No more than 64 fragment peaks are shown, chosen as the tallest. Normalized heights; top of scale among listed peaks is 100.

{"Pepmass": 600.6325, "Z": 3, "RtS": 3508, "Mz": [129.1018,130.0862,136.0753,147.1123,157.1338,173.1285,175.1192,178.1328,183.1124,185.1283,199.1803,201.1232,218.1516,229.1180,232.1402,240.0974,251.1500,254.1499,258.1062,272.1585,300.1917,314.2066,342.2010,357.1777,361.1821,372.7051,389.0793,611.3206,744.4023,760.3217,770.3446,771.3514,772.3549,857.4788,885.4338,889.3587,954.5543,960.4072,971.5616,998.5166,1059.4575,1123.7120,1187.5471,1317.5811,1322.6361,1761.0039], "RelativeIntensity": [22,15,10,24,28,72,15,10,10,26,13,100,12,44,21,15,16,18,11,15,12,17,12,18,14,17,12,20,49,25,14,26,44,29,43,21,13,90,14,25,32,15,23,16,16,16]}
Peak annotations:
- a2, 157.1338
- y1, 175.1192
- b2, 185.1283
- y2, 232.1402
- b3-H2O, 254.1499
- b3, 272.1585
- internal SIV, 300.1917
- internal IVE, 342.2010
- internal VEQ, 357.1777
- y3, 361.1821
- y5, 611.3206
- y6, 760.3217
- y7, 889.3587
- y8, 960.4072
- y9, 1059.4575
- y10, 1187.5471
Candidate sequences:
1. LASIVEQVAEC(mmts)HLEGR: 99%
Molecular formula: C75H126N22O25S2; Mass error: +2.8 ppm; Bonds covered: 11 of 15; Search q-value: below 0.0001; Taxon: Diaphorina citri

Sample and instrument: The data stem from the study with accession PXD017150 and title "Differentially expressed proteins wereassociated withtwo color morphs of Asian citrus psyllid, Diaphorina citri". The sample was obtained from Diaphorina citri. The proteins were cleaved with trypsin. MS used: Q Exactive.